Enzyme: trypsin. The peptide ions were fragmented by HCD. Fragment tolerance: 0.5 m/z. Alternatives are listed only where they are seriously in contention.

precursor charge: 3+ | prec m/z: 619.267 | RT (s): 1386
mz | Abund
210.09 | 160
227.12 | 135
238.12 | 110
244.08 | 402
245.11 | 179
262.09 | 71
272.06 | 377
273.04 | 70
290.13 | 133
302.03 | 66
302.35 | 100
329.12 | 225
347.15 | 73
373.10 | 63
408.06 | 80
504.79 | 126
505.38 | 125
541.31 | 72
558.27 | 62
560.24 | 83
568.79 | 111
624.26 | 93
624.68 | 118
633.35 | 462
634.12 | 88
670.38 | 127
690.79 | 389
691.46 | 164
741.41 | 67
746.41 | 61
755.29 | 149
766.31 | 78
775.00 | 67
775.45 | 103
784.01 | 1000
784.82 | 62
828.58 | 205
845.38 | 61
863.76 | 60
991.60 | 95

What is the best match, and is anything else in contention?
EC(cam)GEDEQYSAENLRR 0.99

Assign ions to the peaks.
558.27: y4 | 845.38: y7 | 504.79: y8++ | 568.79: y9++ | 633.35: y10++ | 690.79: y11++ | 755.29: y12++ | 784.01: y13++ | 863.76: y14++ | 290.13: b2 | 347.15: b3 | 670.38: y5-NH3 | 741.41: y6-NH3 | 746.41: y12-H2O++ | 775.00: y13-H2O++ | 272.06: b2-H2O | 329.12: b3-H2O | 262.09: a2

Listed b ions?
b2 and b3.

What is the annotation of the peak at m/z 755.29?
Ion y12++ is the peak at m/z 755.29: the last 12 residues (EDEQYSAENLRR), charge 2+.